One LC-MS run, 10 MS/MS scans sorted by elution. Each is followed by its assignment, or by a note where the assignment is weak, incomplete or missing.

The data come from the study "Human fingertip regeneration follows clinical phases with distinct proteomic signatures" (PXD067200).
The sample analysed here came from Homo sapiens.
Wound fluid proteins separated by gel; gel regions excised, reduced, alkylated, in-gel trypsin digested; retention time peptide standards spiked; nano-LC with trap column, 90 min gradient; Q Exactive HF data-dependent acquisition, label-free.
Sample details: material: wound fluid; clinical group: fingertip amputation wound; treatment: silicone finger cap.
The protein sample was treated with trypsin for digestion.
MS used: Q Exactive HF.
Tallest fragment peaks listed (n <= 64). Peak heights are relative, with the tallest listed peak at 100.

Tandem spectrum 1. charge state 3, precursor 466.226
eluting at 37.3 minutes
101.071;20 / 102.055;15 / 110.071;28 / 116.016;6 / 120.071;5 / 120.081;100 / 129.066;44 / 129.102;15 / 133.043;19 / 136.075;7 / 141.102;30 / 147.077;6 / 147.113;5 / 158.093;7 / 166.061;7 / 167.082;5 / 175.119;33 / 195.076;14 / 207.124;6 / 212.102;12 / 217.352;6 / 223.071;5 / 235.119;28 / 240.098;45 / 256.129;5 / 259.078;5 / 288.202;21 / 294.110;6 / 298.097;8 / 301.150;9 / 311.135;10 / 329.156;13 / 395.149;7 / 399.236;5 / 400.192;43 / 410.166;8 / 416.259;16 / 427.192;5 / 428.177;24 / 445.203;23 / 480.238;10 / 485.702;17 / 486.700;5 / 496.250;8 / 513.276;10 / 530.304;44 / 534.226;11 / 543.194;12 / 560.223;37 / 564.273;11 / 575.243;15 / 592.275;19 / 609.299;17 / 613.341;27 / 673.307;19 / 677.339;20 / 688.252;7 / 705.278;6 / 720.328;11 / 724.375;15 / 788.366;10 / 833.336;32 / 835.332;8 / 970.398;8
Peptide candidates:
- KD[Carbamidomethyl]SGFQM[Oxidation]NQLR [40%]
- [Carbamidomethyl]-KDSGFQM[Oxidation]NQLR [30%]
- K[Carbamidomethyl]DSGFQM[Oxidation]NQLR [5%]
Localization is not certain.
Peak annotations (best match): Imm-Q (101.071), Imm-F (120.081), y1-NH3 (158.093), y1 (175.119), y2 (288.202), b2 (301.150), y3-NH3 (399.236), y3 (416.259), b4-H2O (427.192), b4-NH3 (428.177), b4 (445.203), y4-NH3 (513.276), y4 (530.304), a5 (564.273), b5-NH3 (575.243), b5 (592.275), y5-CH4SO (613.341), y5 (677.339), b6 (720.328), y6-NH3 (788.366)

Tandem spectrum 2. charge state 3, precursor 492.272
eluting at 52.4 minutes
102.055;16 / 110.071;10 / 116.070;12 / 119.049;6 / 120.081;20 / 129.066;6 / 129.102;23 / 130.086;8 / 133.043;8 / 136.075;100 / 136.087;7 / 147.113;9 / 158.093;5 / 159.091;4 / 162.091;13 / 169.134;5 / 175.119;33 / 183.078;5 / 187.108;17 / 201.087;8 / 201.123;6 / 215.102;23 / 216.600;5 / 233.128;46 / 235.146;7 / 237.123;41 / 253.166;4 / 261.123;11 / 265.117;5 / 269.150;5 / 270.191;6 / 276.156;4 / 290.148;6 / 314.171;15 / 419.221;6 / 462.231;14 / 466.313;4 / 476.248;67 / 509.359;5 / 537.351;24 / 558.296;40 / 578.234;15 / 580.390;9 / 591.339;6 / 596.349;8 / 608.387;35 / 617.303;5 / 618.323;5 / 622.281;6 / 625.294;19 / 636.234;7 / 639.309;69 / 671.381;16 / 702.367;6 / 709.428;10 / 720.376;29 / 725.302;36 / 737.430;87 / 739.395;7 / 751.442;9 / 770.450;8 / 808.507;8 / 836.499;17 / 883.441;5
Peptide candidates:
- LRPVAAEVYGTE[Methyl]R [85%]
Order taken from the database: L1-R2, P3-V4, T11-E12
Peak annotations: Imm-E (102.055), Imm-Y (136.075), y1-NH3 (158.093), y1 (175.119), internal AE-H2O (183.078), internal AE (201.087), b2-NH3 (253.166), b2 (270.191), y3 (419.221), b4 (466.313), y4 (476.248), a5 (509.359), b5 (537.351), a6 (580.390), b6 (608.387), y5-NH3 (622.281), y5 (639.309), b7 (737.430), a8 (808.507), b8 (836.499)

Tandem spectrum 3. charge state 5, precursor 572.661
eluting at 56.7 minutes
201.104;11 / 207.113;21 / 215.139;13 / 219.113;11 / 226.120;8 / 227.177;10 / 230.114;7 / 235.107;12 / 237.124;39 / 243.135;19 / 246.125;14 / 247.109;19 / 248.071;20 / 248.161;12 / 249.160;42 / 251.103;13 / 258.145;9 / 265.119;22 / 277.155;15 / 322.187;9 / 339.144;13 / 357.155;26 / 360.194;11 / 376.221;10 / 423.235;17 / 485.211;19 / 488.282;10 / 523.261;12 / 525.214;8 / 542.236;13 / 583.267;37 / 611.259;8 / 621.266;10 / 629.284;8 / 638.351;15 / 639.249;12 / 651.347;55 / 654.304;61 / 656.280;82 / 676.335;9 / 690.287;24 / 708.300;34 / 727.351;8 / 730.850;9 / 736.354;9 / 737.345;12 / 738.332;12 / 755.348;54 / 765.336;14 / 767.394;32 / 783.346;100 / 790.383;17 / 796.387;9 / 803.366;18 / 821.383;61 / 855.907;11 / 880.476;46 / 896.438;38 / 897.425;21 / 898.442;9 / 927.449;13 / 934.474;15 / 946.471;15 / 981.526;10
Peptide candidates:
- [Acetyl]-WQQGNVFSC[Carbamidomethyl]SVM[Oxidation]HEALHNHYTQK [35%]
Peak annotations: a1 (201.104), y5 3+ (226.120), y2-NH3 (258.145), internal ALH (322.187), b2-H2O (339.144), b2 (357.155), y3 (376.221), b3 (485.211), b4-NH3 (525.214), b4 (542.236), b5-NH3 (639.249), b5 (656.280), y5 (676.335), a6 (727.351), b6-H2O (737.345), b6-NH3 (738.332), b6 (755.348), y6 (790.383), y14 2+ (855.907), y7 (927.449)

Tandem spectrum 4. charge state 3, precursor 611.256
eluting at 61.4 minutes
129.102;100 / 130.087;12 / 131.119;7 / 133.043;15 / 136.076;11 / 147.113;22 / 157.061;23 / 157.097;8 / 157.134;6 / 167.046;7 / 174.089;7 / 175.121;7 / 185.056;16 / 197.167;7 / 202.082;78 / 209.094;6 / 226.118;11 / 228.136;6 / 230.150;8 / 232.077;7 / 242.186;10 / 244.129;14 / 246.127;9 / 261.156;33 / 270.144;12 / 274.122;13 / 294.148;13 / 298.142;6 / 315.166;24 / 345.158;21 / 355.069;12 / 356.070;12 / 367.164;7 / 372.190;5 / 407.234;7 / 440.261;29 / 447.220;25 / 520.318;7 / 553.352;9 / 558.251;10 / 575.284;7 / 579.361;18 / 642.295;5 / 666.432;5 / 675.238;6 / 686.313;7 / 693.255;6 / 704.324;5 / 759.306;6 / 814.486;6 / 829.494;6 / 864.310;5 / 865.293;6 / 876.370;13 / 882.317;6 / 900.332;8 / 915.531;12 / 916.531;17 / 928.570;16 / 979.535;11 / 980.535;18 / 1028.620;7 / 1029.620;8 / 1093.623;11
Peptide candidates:
- SNLC[Carbamidomethyl]ALC[Carbamidomethyl]IGDEQGENK with an aluminium ion in place of three protons (+23.958 Da) (unlocalised) [90%]
Peak annotations: y1-H2O (129.102), y1-NH3 (130.087), Imm-C(cam) (133.043), y1 (147.113), a2 (174.089), b2-NH3 (185.056), b2 (202.082), y2-NH3 (244.129), y2 (261.156), b3-NH3 (298.142), b3 (315.166), internal LC[Carbamidomethyl]A (345.158), y3-H2O (372.190), y4 (447.220), y5-NH3 (558.251), y5 (575.284), b6-NH3 (642.295), y6-H2O (686.313), y6 (704.324), y13 2+ (759.306), y8-H2O (882.317), y8 (900.332)

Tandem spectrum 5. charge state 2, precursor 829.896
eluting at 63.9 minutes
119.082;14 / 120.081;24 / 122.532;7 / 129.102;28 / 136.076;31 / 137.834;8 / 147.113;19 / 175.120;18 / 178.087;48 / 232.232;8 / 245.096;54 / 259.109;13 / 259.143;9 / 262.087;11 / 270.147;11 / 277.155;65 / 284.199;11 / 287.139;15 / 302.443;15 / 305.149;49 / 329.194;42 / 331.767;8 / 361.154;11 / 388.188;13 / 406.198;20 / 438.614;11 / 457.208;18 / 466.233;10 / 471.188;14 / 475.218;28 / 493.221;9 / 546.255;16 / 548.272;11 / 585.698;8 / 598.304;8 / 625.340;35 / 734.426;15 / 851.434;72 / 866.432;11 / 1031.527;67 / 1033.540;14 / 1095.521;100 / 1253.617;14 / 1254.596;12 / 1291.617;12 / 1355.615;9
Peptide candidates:
- [Acetyl]-YVTSAPM[Oxidation]PEPQAPGR [85%]
Order taken from the database: Y1-V2, P6-M7, P8-E9, P10-A12, P13-G14
Peak annotations: Imm-Y (136.076), y1 (175.120), a1 (178.087), internal PM[Oxidation] (245.096), a2 (277.155), b2-H2O (287.139), b2 (305.149), y3 (329.194), b3-H2O (388.188), b3 (406.198), internal PM[Oxidation]PE (471.188), b4-H2O (475.218), b4 (493.221), b5-H2O (546.255), y10 2+ (548.272), y6 (625.340), y8 (851.434), y10-CH4SO (1031.527), y10 (1095.521), y12 (1253.617)

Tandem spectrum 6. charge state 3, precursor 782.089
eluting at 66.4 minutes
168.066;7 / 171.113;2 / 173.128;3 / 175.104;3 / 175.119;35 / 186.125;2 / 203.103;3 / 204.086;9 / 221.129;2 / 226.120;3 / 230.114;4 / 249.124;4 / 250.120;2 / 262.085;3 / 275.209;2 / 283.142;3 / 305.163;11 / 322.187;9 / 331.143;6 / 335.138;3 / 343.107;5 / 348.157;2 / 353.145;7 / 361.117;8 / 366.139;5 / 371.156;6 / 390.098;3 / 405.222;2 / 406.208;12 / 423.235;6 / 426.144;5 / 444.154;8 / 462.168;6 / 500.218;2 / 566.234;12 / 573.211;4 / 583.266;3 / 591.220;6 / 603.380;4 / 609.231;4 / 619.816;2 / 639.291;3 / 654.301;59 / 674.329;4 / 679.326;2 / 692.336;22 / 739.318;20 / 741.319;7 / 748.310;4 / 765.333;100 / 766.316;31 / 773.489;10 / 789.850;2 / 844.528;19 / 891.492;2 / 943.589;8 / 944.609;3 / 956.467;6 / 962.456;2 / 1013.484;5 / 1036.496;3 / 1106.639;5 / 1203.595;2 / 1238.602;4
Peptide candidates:
- TTYEK[Carbamidomethyl]YLGPQYVAGITNLKK [30%]
- TTYE[Carbamidomethyl]KYLGPQYVAGITNLKK [10%]
Localization is not certain.
Peak annotations (best match): b2 (203.103), y2 (275.209), b3-H2O (348.157), y5 (603.380), b10 2+ (619.816), b11-H2O 2+ (692.336), y7 (773.489), y8 (844.528), y9 (943.589), b7 (956.467), b8 (1013.484), y10 (1106.639), b10 (1238.602)

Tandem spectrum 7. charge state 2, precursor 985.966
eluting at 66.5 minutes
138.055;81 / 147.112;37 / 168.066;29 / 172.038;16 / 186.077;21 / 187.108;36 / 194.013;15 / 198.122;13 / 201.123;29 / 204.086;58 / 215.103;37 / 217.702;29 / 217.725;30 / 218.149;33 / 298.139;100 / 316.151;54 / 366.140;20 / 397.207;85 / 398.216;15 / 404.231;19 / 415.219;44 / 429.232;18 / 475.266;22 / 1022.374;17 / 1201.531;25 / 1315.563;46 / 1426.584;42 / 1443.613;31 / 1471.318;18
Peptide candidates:
- DVTVLQNTD[Dehydrated]GNNNEAWAK [45%]
- DVTVLQNT[Dehydrated]DGNNNEAWAK [30%]
- DVTVLQNTDGNNNE[Dehydrated]AWAK [15%]
Localization is not certain.
Peak annotations (best match): y1 (147.112), a2 (187.108), y2-NH3 (201.123), b2 (215.103), y2 (218.149), b3-H2O (298.139), b3 (316.151), b4-H2O (397.207), y3 (404.231), b4 (415.219), y4 (475.266), y11 (1201.531), y12 (1315.563), y13-NH3 (1426.584), y13 (1443.613)

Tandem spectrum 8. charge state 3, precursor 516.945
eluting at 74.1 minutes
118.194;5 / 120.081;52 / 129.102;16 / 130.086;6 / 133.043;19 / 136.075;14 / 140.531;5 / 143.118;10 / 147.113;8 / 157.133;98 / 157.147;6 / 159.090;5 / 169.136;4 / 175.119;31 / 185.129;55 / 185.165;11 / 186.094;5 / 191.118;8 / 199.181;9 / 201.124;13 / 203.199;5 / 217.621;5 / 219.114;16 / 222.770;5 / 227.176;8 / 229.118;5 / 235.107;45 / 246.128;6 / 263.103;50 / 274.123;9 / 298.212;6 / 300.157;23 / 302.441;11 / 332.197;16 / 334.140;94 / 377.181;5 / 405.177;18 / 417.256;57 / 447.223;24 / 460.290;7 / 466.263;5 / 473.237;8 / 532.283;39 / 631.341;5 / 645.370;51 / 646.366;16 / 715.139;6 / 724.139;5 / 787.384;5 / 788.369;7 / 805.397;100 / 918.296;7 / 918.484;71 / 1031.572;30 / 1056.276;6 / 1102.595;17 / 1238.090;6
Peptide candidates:
- LADFALLC[Carbamidomethyl]LDGK[Carbamidomethyl]R [75%]
Peak annotations: Imm-F (120.081), Imm-C(cam) (133.043), a2 (157.133), y1 (175.119), b2 (185.129), internal FA-CO (191.118), internal LL-CO (199.181), internal LD-CO (201.124), internal FA (219.114), internal LL (227.176), internal LD (229.118), internal DF-CO (235.107), internal LC[Carbamidomethyl]-CO (246.128), internal DF (263.103), internal LC[Carbamidomethyl] (274.123), internal ALL (298.212), b3 (300.157), internal FAL (332.197), internal ADF (334.140), internal ADFA (405.177), y3 (417.256), b4 (447.223), y4 (532.283), b6 (631.341), y5 (645.370), y6-H2O (787.384), y6-NH3 (788.369), y6 (805.397), y7 (918.484), y8 (1031.572), y9 (1102.595)

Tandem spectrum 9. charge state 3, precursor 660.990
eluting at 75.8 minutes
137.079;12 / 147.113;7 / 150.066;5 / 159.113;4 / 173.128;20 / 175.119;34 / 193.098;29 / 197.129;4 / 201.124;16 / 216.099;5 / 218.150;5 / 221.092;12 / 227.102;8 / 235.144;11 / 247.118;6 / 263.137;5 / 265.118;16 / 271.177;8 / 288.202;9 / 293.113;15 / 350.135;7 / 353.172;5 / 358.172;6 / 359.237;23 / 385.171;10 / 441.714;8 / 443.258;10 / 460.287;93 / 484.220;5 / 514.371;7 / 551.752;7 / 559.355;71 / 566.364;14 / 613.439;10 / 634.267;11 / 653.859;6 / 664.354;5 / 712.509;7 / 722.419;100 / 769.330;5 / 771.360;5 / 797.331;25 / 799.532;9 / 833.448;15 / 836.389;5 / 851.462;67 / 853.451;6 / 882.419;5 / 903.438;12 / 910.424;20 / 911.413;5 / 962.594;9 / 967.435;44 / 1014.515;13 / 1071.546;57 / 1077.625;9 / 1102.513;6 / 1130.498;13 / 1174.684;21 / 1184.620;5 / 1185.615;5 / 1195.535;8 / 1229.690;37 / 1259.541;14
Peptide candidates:
- MDAK[Carbamidomethyl]MYLGYEYVTAIR [35%]
- MD[Carbamidomethyl]AKMYLGYEYVTAIR [15%]
- MDAKM[Carbamidomethyl]YLGYEYVTAIR [10%]
- M[Carbamidomethyl]DAKMYLGYEYVTAIR [5%]
Localization is not certain.
Peak annotations (best match): internal VT-CO (173.128), y1 (175.119), internal GY-CO (193.098), internal VT (201.124), internal GY (221.092), internal YV-CO (235.144), internal YV (263.137), internal YE-CO (265.118), y2-NH3 (271.177), y2 (288.202), internal YE (293.113), internal GYE (350.135), y3 (359.237), y4-NH3 (443.258), y4 (460.287), b8 2+ (484.220), y5 (559.355), b5 (634.267), y6 (722.419), a6 (769.330), b6 (797.331), y7-H2O (833.448), y7 (851.462), b8 (967.435), y8 (1014.515), y9 (1071.546), b9 (1130.498), y10 (1184.620), y10 isotope (1185.615), b10 (1259.541)

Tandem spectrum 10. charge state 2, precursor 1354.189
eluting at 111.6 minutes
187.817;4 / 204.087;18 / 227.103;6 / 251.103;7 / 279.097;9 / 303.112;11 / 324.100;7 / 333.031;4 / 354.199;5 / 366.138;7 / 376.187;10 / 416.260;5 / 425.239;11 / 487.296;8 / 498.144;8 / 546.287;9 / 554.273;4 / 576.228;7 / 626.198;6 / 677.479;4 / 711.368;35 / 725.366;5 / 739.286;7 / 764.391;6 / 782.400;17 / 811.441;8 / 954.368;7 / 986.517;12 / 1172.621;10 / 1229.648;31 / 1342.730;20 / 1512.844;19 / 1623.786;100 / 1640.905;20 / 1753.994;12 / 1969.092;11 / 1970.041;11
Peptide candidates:
- [Carbamyl]-YC[Carbamidomethyl]MQLSQIQGLIGSVEEQLAQLR [75%]
Peak annotations: y3 (416.260), y4 (487.296), b3 (498.144), b4 (626.198), b5 (739.286), b7 (954.368), y8 (986.517), y10 (1172.621), y11 (1229.648), y12 (1342.730), y14 (1512.844), y15 (1640.905), y16 (1753.994), y18 (1969.092)